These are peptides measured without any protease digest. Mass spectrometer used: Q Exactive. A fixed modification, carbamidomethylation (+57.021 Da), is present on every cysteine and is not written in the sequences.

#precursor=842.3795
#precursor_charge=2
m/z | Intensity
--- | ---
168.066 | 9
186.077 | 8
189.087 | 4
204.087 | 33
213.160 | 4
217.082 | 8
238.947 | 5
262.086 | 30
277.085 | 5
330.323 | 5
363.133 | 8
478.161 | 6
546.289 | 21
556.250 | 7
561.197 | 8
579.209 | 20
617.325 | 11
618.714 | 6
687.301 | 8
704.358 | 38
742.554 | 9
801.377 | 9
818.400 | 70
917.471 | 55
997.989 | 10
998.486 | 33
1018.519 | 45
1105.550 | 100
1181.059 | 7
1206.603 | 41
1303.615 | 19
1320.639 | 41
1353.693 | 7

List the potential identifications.
SEM(+15.99)NTSTVNSAREEL
Est. probability: 99%
Next best: none in contention

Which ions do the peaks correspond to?
1105.550 [y10+]; 818.400 [y7+]; 917.471 [y8+]; 1018.519 [y9+]; 1206.603 [y11+]; 1320.639 [y12+]; 704.358 [y6+]; 262.086 [internal-M(+15.99)N]; 546.289 [y4+]; 579.209 [b5+]; 1303.615 [y12-NH3+]; 617.325 [y5+]; 801.377 [y7-NH3+]; 363.133 [internal-M(+15.99)NT]; 217.082 [b2+]; 561.197 [b5-H2O+]; 478.161 [b4+]; 277.085 [internal-EM(+15.99)]; 189.087 [a2+]

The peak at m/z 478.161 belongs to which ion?
Peak m/z 478.161 -> b4+: the first 4 residues (SEMN), charge 1+.

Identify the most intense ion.
The ion at m/z 1105.550 is y10+, corresponding to the last 10 residues (STVNSAREEL), charge 1+.

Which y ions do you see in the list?
y4, y5, y6, y7, y8, y9, y10, y11 and y12.